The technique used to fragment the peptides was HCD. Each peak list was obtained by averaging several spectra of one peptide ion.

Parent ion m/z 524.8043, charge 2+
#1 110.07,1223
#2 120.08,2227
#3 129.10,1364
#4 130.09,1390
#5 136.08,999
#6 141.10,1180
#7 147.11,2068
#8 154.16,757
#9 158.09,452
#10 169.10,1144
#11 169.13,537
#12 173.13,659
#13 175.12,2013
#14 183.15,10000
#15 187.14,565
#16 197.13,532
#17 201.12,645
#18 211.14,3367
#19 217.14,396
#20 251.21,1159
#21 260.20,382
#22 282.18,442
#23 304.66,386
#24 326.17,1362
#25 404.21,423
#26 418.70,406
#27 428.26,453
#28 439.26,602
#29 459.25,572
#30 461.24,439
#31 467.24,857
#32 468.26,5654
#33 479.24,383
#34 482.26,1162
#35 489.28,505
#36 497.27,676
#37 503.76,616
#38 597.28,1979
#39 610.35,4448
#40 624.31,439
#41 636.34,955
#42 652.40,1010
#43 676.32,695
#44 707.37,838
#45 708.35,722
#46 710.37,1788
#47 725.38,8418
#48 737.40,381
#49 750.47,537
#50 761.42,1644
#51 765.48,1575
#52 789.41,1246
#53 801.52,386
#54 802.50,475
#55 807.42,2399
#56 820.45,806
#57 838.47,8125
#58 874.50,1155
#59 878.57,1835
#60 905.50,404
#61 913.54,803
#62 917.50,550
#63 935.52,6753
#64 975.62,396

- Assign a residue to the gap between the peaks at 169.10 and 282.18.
  A gap of 113.08 fits leucine or isoleucine (L/I), residue mass 113.08.

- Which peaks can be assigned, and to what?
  {"y1": 169.10, "y2": 282.18, "y4": 497.27, "y5": 610.35, "y6": 725.38, "y7": 838.47, "y8": 935.52, "y8(2+)": 468.26, "b2": 211.14, "b4": 439.26, "y6-H2O": 707.37, "y6-NH3": 708.35, "y7-H2O": 820.45, "y8-H2O": 917.50, "y8-H2O(2+)": 459.25, "a2": 183.15, "int(LS-CO)": 173.13, "int(LS)": 201.12, "int(PID)": 326.17}

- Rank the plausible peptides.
  LPIDLSQLK with a sodium ion in place of a proton (+21.982 Da) (unlocalised)
Conf.: 99%

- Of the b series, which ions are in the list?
  b2 and b4.